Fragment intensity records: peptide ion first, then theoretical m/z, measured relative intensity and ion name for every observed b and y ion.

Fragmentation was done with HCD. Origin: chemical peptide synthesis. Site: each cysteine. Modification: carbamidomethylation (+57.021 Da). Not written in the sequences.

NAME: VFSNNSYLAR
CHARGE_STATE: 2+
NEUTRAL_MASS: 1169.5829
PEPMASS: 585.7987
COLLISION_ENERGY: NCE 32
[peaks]
175.119; 9.0 = y1 | 246.156; 11.0 = y2 | 247.144; 23.0 = b2 | 334.176; 3.0 = b3 | 359.240; 10.0 = y3 |
462.730; 1.0 = y8++ | 522.303; 12.0 = y4 | 536.265; 3.0 = y9++ | 609.336; 17.0 = y5 | 723.378; 16.0 = y6 |
837.421; 19.0 = y7 | 924.453; 100.0 = y8 | 925.441; 31.0 = b8 | 1071.522; 12.0 = y9

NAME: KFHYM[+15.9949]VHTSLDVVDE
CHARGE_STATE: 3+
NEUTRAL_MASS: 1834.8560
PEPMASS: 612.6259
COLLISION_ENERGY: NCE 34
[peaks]
148.060; 63.0 = y1 | 263.087; 76.0 = y2 | 276.171; 5.0 = b2 | 362.156; 2.0 = y3 | 413.230; 7.0 = b3 |
480.231; 6.0 = b7++ | 530.755; 8.0 = b8++ | 557.275; 1.0 = y10++ | 574.271; 8.0 = b9++ | 576.293; 3.0 = b4 |
630.813; 4.0 = b10++ | 688.327; 100.0 = b11++ | 689.335; 29.0 = y6 | 723.328; 1.0 = b5 | 737.861; 18.0 = b12++ |
787.395; 2.0 = b13++ | 822.397; 3.0 = b6 | 844.909; 2.0 = b14++ | 959.456; 3.0 = b7

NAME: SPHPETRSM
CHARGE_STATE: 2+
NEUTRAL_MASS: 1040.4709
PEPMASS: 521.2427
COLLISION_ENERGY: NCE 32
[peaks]
185.092; 4.0 = b2 | 322.151; 14.0 = b3 | 360.671; 14.0 = y6++ | 429.200; 52.0 = y7++ | 477.727; 3.0 = y8++ |
494.239; 11.0 = y4 | 623.282; 7.0 = y5 | 720.334; 100.0 = y6 | 857.393; 12.0 = y7

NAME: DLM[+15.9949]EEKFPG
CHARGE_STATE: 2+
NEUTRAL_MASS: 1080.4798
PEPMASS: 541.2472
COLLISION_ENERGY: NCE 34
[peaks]
173.092; 100.0 = y2 | 229.118; 12.0 = b2 | 320.160; 11.0 = y3 | 376.154; 12.0 = b3 | 427.192; 10.0 = y7++ |
448.255; 6.0 = y4 | 505.196; 6.0 = b4 | 577.298; 6.0 = y5 | 634.239; 8.0 = b5 | 706.341; 7.0 = y6 |
762.334; 2.0 = b6 | 853.376; 7.0 = y7 | 909.402; 13.0 = b7

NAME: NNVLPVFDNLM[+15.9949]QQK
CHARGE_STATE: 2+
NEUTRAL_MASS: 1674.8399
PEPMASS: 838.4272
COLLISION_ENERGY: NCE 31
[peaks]
147.113; 8.0 = y1 | 229.093; 70.0 = b2 | 328.162; 100.0 = b3 | 403.230; 3.0 = y3 | 441.246; 6.0 = b4 |
550.265; 5.0 = y4 | 618.308; 11.0 = y10++ | 674.850; 6.0 = y11++ | 777.392; 6.0 = y6 | 892.419; 8.0 = y7 |
1039.488; 13.0 = y8 | 1235.609; 62.0 = y10 | 1348.693; 11.0 = y11

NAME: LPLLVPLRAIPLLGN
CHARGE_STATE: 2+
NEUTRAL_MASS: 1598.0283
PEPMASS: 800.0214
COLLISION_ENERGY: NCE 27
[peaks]
133.061; 7.0 = y1 | 190.082; 8.0 = y2 | 211.144; 40.0 = b2 | 303.166; 13.0 = y3 | 324.228; 65.0 = b3 |
437.312; 36.0 = b4 | 487.331; 5.0 = b9++ | 513.303; 49.0 = y5 | 536.381; 35.0 = b5 | 543.874; 11.0 = b10++ |
592.400; 14.0 = b11++ | 626.387; 1.0 = y6 | 648.942; 23.0 = b12++ | 705.484; 9.0 = b13++ | 733.995; 5.0 = b14++ |
743.479; 3.0 = y14++ | 853.525; 2.0 = y8 | 902.619; 1.0 = b8 | 966.609; 1.0 = y9 | 973.656; 13.0 = b9 |
1063.662; 100.0 = y10 | 1086.740; 53.0 = b10 | 1162.731; 24.0 = y11 | 1183.792; 3.0 = b11 | 1275.815; 12.0 = y12 |
1296.877; 14.0 = b12 | 1388.899; 7.0 = y13 | 1409.961; 4.0 = b13 | 1466.982; 2.0 = b14

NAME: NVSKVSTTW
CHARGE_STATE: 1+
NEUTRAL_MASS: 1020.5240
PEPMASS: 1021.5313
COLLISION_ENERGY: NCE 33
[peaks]
214.119; 85.0 = b2 | 301.151; 38.0 = b3 | 306.145; 11.0 = y2 | 429.246; 36.0 = b4 | 528.314; 100.0 = b5 |
615.346; 33.0 = b6 | 716.394; 8.0 = b7 | 721.388; 18.0 = y6 | 808.420; 23.0 = y7 | 817.441; 14.0 = b8